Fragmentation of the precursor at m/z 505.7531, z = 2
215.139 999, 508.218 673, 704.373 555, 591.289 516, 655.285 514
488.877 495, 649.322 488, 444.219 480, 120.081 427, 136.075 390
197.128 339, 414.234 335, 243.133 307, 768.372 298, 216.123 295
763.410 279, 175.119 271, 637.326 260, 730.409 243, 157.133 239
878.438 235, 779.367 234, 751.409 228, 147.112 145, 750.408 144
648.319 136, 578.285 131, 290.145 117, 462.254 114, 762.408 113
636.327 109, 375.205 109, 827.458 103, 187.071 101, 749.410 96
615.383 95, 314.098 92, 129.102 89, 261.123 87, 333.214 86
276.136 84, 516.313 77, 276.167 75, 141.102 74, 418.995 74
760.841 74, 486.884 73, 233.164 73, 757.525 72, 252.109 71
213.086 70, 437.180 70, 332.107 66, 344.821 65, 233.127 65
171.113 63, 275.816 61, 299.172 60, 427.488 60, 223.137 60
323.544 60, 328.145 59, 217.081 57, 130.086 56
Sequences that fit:
  EILFAM(ox)DR (confidence 99%)
Calculated monoisotopic mass: 1009.4903 Da; Mass error: +1.4 ppm; Protein match: Glycoside hydrolase family 57 (THSYN_28265, A0A2K8UH64); Position in protein: 31-38; Organism: Candidatus Thiodictyon; Measured neutral mass: 1009.492 Da
Identified fragments:
120.081 imm(F)
175.119 y1+
215.139 a2+
243.133 b2+
290.145 y2+
328.145 y5++
437.180 y3+
444.219 y4-CH4SO+
508.218 y4+
591.289 y5-CH4SO+
655.285 y5+
704.373 y6-CH4SO+
768.372 y6+

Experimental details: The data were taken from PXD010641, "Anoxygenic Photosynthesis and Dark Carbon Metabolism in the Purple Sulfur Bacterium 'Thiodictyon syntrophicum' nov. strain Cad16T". The sample material stems from Candidatus Thiodictyon syntrophicum str. Cad16. Cell pellets lysed in sodium deoxycholate, sonicated, digested with iST kit; nanoLC C18 column, Q Exactive DDA, label-free quantification with MaxQuant. Sample details: strain: Cad16T; genome: GCA_002813775.1; material: cells from in situ dialysis bag culture; medium: autotrophic Pfennig's medium II; setting: Lake Cadagno chemocline, in situ. Proteins were digested with trypsin. Tandem mass spectra were obtained on Q Exactive by means of HCD fragmentation.